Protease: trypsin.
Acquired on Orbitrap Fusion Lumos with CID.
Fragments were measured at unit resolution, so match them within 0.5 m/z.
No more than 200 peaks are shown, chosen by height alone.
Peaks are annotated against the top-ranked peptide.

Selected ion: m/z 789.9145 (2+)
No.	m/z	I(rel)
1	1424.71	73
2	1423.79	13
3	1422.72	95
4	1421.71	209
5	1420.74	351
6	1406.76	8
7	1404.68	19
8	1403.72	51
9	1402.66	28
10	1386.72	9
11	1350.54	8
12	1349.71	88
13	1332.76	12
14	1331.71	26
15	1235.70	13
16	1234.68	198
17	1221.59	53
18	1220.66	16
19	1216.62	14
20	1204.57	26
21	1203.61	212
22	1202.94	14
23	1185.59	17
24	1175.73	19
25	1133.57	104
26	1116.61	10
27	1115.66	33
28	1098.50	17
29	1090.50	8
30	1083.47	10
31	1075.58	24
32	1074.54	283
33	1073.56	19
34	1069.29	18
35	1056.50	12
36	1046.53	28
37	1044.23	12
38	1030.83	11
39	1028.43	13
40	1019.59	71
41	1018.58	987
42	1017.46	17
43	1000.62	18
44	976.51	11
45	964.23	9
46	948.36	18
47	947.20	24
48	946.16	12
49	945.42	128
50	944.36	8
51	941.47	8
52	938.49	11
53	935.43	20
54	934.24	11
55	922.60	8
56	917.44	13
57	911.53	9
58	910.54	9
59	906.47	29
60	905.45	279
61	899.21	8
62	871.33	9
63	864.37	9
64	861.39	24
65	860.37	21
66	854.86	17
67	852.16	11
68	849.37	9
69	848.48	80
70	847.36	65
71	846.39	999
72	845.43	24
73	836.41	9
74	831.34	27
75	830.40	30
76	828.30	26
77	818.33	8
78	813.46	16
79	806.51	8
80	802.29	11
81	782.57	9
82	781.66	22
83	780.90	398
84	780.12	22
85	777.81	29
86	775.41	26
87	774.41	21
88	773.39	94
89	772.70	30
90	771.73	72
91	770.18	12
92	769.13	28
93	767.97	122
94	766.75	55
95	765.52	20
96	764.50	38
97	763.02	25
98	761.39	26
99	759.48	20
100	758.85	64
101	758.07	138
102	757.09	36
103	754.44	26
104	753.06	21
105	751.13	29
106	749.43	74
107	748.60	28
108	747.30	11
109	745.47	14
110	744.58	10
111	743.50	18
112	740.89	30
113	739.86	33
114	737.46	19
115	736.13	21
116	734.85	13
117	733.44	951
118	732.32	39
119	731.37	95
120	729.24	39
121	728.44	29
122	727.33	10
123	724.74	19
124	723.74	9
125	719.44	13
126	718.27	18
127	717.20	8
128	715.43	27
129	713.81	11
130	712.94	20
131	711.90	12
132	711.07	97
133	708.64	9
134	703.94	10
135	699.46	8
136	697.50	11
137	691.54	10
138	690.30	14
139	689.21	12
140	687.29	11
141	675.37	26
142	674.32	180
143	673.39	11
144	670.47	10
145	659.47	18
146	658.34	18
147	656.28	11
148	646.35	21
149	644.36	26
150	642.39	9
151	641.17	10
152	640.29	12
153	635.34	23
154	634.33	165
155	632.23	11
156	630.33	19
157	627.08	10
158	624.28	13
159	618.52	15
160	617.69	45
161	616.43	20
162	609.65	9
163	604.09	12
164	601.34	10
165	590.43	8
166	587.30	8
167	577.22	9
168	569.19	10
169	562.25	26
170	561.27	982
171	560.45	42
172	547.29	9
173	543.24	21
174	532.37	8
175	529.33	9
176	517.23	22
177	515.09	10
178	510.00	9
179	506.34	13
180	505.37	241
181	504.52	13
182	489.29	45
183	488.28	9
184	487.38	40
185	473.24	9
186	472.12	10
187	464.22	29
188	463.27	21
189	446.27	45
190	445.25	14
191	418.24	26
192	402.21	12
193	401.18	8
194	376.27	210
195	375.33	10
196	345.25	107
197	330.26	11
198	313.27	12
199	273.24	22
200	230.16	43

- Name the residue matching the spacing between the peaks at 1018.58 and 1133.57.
  The gap comes to 114.99. The residue that fits is aspartate (D), residue mass 115.03.

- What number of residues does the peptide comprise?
  10 residues long.

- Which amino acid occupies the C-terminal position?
  Lysine, symbol K.

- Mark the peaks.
  376.27 (y1), 505.37 (y2), 634.33 (y3), 733.44 (y4), 848.48 (y5), 905.45 (y6), 1018.58 (y7), 1133.57 (y8), 1234.68 (y9), 345.25 (b1), 446.27 (b2), 561.27 (b3), 674.32 (b4), 731.37 (b5), 846.39 (b6), 945.42 (b7), 1074.54 (b8), 1203.61 (b9), 487.38 (y2-H2O), 616.43 (y3-H2O), 715.43 (y4-H2O), 830.40 (y5-H2O), 1115.66 (y8-H2O), 543.24 (b3-H2O), 828.30 (b6-H2O), 418.24 (a2), 646.35 (a4), 1046.53 (a8), 780.90 (precursor-H2O²⁺), 506.34 (y2 isotope), 562.25 (b3 isotope), 635.34 (y3 isotope), 675.37 (b4 isotope), 732.32 (b5 isotope), 847.36 (b6 isotope), 849.37 (y5 isotope), 906.47 (y6 isotope), 1019.59 (y7 isotope), 1075.58 (b8 isotope), 1116.61 (y8-H2O isotope), 1204.57 (b9 isotope), 1235.70 (y9 isotope)

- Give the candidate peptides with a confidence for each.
  [+229.1629]-DTDLGDVEEK[+229.1629]
Posterior probability: 0.99
Alternatives: none

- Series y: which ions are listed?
  y1, y2, y3, y4, y5, y6, y7, y8 and y9.